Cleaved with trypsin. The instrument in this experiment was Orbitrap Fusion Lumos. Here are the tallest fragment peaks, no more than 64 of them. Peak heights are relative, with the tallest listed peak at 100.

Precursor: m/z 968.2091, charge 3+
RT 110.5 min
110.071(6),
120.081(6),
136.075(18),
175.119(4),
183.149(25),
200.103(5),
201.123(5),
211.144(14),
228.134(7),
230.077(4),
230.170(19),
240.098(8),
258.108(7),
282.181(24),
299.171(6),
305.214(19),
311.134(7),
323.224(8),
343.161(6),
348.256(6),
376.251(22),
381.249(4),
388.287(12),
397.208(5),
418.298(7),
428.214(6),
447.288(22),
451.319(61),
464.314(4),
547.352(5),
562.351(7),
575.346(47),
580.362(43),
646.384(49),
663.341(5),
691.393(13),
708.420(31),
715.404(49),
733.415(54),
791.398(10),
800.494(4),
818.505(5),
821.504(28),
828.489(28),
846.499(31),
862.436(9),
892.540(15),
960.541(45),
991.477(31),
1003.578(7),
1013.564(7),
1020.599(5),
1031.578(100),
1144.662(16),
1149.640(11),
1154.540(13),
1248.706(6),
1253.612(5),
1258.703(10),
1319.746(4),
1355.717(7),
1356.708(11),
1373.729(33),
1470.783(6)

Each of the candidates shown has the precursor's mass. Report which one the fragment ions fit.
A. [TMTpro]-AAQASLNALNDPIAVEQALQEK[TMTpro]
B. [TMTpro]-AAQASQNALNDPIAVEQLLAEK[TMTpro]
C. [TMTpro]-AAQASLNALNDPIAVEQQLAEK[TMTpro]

The peptide is [TMTpro]-AAQASLNALNDPIAVEQALQEK[TMTpro] (A). The b and y ions that match come to 21 for A, 7 for B and 19 for C.

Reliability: 0.99
Matched peaks:
internal PI-CO: 183.149
internal AQ: 200.103
internal SL: 201.123
internal PI: 211.144
internal LN: 228.134
internal ND: 230.077
internal EQ-H2O: 240.098
internal EQ: 258.108
internal PIA: 282.181
internal LNA: 299.171
intact tag: 305.214
internal LND: 343.161
a1: 348.256
b1: 376.251
internal PIAV: 381.249
internal DPIA: 397.208
internal AVEQ: 428.214
b2: 447.288
y1: 451.319
a3: 547.352
y2-H2O: 562.351
b3: 575.346
y2: 580.362
b4: 646.384
y3-NH3: 691.393
y3: 708.420
b5-H2O: 715.404
b5: 733.415
a6: 818.505
y4: 821.504
b6-H2O: 828.489
b6: 846.499
y5: 892.540
b7: 960.541
y6-NH3: 1003.578
b8-H2O: 1013.564
y6: 1020.599
b8: 1031.578
b9: 1144.662
y7: 1149.640
y8: 1248.706
b10: 1258.703
y9: 1319.746
b11-H2O: 1355.717
b11-NH3: 1356.708
b11: 1373.729
b12: 1470.783